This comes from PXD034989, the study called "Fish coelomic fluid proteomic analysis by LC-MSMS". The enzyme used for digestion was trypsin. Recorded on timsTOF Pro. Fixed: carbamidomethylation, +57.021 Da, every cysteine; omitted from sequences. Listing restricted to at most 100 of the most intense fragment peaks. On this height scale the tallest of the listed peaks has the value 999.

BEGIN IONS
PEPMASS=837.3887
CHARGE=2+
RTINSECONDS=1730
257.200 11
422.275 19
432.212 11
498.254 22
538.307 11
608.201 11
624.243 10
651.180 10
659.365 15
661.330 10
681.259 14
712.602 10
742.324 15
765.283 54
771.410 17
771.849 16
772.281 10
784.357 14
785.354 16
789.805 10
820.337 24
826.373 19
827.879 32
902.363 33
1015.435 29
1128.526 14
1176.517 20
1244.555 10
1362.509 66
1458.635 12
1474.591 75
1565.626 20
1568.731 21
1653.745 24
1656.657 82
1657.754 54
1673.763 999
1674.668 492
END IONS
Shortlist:
* SKTDNLICEDTSYK	90%
Mods: only the fixed ones | Theoretical neutral mass: 1672.7614 Da | Matched intensity: 51% | Backbone bonds with an ion: 7 of 13 | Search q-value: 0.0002 | Measured neutral mass: 1672.763 Da | Residues whose order the peaks leave open: S1-K2, T3-D4, E9-D10, T11-K14
Fragment ions: b4 at 432.212, y4 at 498.254, y6 at 742.324, y13-17^2 at 785.354, y7 at 902.363, y8 at 1015.435, y9 at 1128.526, b10 at 1176.517, y12 at 1458.635, y13-18 at 1568.731, precursor at 1673.763